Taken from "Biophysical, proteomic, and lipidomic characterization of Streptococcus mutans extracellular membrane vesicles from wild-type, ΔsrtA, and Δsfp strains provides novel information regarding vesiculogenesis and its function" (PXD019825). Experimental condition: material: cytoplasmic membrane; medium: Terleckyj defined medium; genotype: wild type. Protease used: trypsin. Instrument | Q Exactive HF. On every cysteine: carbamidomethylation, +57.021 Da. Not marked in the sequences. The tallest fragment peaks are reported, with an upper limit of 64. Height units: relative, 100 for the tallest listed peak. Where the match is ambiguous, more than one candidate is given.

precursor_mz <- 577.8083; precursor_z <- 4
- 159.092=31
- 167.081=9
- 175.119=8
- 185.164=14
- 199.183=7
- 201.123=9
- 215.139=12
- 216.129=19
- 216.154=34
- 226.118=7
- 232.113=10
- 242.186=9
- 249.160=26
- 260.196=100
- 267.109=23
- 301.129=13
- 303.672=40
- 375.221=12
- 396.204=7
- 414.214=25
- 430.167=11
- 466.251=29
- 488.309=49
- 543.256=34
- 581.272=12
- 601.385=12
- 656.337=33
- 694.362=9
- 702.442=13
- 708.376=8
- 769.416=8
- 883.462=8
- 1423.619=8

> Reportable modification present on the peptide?
Yes, record oxidation on M12.

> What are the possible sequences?
LYHELINKDWFM[Oxidation]TLIDLK - 99%

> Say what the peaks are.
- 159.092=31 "W immonium"
- 167.081=9 "?"
- 175.119=8 "?"
- 185.164=14 "?"
- 199.183=7 "?"
- 201.123=9 "?"
- 215.139=12 "int(TL)"
- 216.129=19 "?"
- 216.154=34 "?"
- 226.118=7 "?"
- 232.113=10 "?"
- 242.186=9 "y2-H2O"
- 249.160=26 "a2"
- 260.196=100 "y2"
- 267.109=23 "int(HE)"
- 301.129=13 "int(YH)"
- 303.672=40 "?"
- 375.221=12 "y3"
- 396.204=7 "b3-H2O"
- 414.214=25 "b3"
- 430.167=11 "int(YHE)"
- 466.251=29 "?"
- 488.309=49 "y4"
- 543.256=34 "b4"
- 581.272=12 "?"
- 601.385=12 "y5"
- 656.337=33 "b5"
- 694.362=9 "?"
- 702.442=13 "y6"
- 708.376=8 "?"
- 769.416=8 "b6"
- 883.462=8 "b7"
- 1423.619=8 "?"

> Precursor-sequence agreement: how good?
Theory gives m/z 577.8066; the error is then +2.9 ppm.

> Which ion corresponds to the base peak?
m/z 260.196 is labelled y2, which refers to the last 2 residues (LK), charge 1+.

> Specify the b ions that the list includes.
b3, b4, b5, b6 and b7.

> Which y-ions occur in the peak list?
y2, y3, y4, y5 and y6.